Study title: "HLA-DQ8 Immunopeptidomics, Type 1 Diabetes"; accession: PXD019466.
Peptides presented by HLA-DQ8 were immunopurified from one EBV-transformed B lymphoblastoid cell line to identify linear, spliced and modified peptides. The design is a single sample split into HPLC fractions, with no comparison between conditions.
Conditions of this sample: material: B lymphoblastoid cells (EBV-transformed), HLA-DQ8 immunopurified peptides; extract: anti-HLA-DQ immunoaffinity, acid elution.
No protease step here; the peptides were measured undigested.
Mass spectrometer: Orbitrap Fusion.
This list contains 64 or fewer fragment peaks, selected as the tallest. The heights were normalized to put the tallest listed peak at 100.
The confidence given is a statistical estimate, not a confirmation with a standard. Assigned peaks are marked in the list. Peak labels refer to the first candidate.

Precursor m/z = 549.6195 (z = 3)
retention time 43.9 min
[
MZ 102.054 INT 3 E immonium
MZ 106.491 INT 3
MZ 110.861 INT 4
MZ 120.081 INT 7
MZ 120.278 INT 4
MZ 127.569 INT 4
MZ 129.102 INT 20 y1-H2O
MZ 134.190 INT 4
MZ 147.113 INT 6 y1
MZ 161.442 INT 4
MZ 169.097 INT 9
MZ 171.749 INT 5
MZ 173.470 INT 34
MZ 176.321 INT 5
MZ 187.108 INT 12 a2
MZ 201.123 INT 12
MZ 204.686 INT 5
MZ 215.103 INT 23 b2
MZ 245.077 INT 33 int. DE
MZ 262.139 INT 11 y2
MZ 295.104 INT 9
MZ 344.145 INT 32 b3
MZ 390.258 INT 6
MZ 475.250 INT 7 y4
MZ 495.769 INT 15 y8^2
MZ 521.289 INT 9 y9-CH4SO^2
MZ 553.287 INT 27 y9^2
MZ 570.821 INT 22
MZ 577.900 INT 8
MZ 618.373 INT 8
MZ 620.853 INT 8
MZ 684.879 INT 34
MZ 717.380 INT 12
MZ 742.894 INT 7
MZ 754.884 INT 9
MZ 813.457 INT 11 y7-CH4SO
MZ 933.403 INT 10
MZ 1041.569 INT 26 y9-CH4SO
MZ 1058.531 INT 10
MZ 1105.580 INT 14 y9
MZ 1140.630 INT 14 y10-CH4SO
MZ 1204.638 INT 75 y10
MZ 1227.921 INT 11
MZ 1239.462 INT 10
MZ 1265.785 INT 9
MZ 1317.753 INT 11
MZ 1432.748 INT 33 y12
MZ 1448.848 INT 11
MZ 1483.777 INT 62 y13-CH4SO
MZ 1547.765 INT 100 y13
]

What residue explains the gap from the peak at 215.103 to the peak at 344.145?
The spacing of 129.042 matches glutamate (E), whose residue mass is 129.043.

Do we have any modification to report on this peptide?
Yes, oxidation on M8.

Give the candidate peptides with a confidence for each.
VDEVVDIM[Oxidation]RVNVDK
Assignment confidence: 0.99
Close rivals: nothing close

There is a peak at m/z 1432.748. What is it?
The peak at m/z 1432.748 is assigned to y12, which represents the last 12 residues (EVVDIMRVNVDK), charge 1+.